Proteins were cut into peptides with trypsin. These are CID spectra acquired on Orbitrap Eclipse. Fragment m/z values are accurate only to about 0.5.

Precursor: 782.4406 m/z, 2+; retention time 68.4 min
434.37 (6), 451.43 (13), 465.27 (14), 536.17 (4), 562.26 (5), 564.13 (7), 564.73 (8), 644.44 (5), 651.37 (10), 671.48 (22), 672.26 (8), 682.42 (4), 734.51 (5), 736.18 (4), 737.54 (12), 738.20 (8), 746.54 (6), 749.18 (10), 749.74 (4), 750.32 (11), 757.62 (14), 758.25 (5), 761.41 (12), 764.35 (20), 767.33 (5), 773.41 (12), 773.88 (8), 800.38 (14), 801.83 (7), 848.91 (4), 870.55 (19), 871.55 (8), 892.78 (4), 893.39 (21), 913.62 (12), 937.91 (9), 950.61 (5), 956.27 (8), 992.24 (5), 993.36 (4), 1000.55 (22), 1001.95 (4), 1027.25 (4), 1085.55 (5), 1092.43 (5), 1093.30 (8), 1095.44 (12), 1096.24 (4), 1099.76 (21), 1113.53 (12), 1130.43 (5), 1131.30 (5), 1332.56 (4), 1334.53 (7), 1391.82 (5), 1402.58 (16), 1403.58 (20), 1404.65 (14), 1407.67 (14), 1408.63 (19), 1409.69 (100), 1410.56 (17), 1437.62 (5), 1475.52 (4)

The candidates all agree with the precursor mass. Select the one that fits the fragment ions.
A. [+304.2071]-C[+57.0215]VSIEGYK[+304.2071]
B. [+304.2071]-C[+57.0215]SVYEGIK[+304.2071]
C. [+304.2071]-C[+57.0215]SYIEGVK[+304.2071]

It's A: [+304.2071]-C[+57.0215]VSIEGYK[+304.2071]. Matched b and y ions: 13 for A, 9 for B and 5 for C.

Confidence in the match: 0.99
Assigned peaks: 1000.55: y6 | 671.48: y3 | 893.39: b5 | 1099.76: y7 | 764.35: b4 | 800.38: y4 | 465.27: b1 | 451.43: y1 | 1095.44: b7-H2O | 1113.53: b7 | 913.62: y5 | 773.41: p-H2O++ | 651.37: b3 | 434.37: y1-NH3 | 746.54: b4-H2O | 1085.55: a7 | 950.61: b6 | 1096.24: b7-H2O isotope